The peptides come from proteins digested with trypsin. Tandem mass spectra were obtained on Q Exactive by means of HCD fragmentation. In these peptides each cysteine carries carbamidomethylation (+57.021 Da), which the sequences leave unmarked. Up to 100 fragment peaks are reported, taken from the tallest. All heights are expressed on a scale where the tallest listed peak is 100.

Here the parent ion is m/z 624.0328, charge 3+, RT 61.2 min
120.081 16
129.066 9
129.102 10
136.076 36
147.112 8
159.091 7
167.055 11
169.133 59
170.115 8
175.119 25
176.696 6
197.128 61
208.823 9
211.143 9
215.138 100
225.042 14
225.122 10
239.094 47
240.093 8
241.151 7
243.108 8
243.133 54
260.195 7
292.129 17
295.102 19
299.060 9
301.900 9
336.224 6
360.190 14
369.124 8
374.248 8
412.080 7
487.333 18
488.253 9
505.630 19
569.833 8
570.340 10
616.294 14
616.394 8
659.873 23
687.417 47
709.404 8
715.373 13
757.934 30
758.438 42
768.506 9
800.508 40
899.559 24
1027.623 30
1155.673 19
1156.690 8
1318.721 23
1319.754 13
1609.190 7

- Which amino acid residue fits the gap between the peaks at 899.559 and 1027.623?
  The gap comes to 128.064. The residue that fits is glutamine (Q), residue mass 128.059.

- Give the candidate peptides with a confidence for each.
  EILPVYQQVLAELAKR, probability 99%

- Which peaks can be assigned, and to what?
  - 175.12: y1
- 374.25: y3
- 487.33: y4
- 687.42: y6
- 800.51: y7
- 899.56: y8
- 1027.62: y9
- 1155.67: y10
- 1318.72: y11
- 659.87: y11++
- 709.40: y12++
- 757.93: y13++
- 243.13: b2
- 569.83: y10-NH3++
- 225.12: b2-H2O
- 215.14: a2
- 169.13: int(PV-CO)
- 197.13: int(PV)
- 211.14: int(LP)
- 292.13: int(YQ)
- 360.19: int(PVY)
- 715.37: int(PVYQQV)
- 136.08: imm. Y
- 570.34: y10-NH3++ 13C
- 758.44: y13++ 13C

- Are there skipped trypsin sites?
  1 in total, after K15.